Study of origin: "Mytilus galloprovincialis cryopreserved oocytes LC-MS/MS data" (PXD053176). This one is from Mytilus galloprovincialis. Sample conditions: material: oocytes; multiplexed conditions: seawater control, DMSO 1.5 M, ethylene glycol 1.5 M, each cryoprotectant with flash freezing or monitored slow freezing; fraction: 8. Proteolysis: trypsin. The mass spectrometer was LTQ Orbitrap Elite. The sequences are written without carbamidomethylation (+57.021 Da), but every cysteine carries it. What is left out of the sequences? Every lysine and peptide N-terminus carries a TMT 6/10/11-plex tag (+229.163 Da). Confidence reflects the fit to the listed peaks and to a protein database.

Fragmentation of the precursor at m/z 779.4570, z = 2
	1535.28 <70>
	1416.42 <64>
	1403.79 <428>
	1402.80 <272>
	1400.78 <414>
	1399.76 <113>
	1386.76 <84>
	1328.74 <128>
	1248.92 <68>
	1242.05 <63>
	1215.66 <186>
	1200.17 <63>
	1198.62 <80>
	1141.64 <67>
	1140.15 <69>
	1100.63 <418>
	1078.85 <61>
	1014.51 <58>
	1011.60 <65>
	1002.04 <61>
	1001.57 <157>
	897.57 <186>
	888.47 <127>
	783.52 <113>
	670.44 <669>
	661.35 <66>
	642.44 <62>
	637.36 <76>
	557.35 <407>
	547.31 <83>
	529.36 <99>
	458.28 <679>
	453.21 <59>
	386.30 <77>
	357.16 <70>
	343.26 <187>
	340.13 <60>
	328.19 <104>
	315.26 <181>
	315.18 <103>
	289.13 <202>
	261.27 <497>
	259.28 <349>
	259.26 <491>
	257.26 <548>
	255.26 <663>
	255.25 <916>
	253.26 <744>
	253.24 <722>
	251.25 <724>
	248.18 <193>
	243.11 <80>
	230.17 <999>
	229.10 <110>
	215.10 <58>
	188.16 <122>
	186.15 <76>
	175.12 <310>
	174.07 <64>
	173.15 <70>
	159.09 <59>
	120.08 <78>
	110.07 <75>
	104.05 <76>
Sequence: LDVLINNAGIMR 99%
Mods: only the fixed ones; Calculated monoisotopic mass: 1556.8911 Da; Precursor mass error: +5.3 ppm; Intensity explained: 37%; Backbone bonds with an ion: 8 of 11; Protein match: Retinol dehydrogenase 12 (MGAL_10B002175, A0A8B6HF02); Precursor neutral mass: 1556.899 Da; Residues the ladder does not order: A8-M11
Peak labels:
175.12: y_1 +R
547.31: y_5
661.35: y_6 +N
888.47: y_8 +IN
1001.57: y_9 +L
1100.63: y_10 +V
1215.66: y_11 +D
343.26: b_1 +L
458.28: b_2 +D
557.35: b_3 +V
670.44: b_4 +L
783.52: b_5 +I
897.57: b_6 +N
1011.60: b_7 +N
289.13: y_2-NH3
315.26: a_1
529.36: a_3
243.11: internal NAG
328.19: internal DVL
357.16: internal NNAG
104.05: immonium M
230.17: whole tag